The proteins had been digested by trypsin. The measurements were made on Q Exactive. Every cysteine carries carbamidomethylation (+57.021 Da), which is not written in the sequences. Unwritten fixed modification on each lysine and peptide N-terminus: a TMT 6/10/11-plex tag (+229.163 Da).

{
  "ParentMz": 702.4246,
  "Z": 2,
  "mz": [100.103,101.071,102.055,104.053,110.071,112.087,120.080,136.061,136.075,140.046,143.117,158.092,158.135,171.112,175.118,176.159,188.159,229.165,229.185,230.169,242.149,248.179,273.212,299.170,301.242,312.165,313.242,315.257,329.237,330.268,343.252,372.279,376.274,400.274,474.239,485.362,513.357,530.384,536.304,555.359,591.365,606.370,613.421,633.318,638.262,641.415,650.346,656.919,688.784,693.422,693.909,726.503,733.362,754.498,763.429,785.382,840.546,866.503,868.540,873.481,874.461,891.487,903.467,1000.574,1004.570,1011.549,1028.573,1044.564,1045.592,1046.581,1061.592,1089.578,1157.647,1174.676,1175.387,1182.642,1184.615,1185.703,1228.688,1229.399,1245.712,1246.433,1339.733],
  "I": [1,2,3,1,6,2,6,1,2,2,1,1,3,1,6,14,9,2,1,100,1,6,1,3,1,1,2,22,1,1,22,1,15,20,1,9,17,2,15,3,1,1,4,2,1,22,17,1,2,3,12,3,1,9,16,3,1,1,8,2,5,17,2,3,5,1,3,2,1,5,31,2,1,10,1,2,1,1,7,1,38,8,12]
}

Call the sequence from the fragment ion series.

Precursor at m/z 702.4246 and 2+, hence neutral mass 1402.835 Da.

y ladder, starting at 19.018 for water plus a proton, read from the C-terminus:
y1 376.274: +357.256 = K(+229.16)
y2 536.304: +160.030 = C(+57.02)
y3 650.346: +114.042 = N
y4 763.429: +113.083 = L/I
y5 891.487: +128.058 = Q
y6 1004.570: +113.083 = L/I
y7 1061.592: +57.022 = G
From the last y ion to the whole peptide (MH+): 342.25 = L/I with the terminal +229.16

Beginning at a proton (1.007), read the b ions from the N-terminus:
b1 343.252: +342.245 = L/I with the terminal +229.16
b2 400.274: +57.022 = G
b3 513.357: +113.083 = L/I
b4 641.415: +128.058 = Q
b5 754.498: +113.083 = L/I
b6 868.540: +114.042 = N
b7 1028.573: +160.033 = C(+57.02)
Last b ion to whole peptide (MH+, less water): 357.26 = K(+229.16)

Peptide match IGIQLNCK; calc. mass 1402.837 Da. The mass differences alone cannot distinguish L from I.

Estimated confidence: 99%
Identified fragments: intact tag 230.169; y7 1061.592; a1 315.257; b1 343.252; b4 641.415; b2 400.274; y3 650.346; b3 513.357; y5 891.487; y4 763.429; y2 536.304; y1 376.274; p-NH3^2+ 693.909; b5 754.498; a3 485.362; b6 868.540; y6 1004.570; y5-NH3 874.461; a4 613.421; a7 1000.574; int GIQ 299.170; b7 1028.573; p-H2O^2+ 693.422; a5 726.503; y7-NH3 1044.564; imm(Q) 101.071; y3-NH3 633.318; b7-NH3 1011.549; a6 840.546; int GI 171.112; a2 372.279; int IQ 242.149; int GI-CO 143.117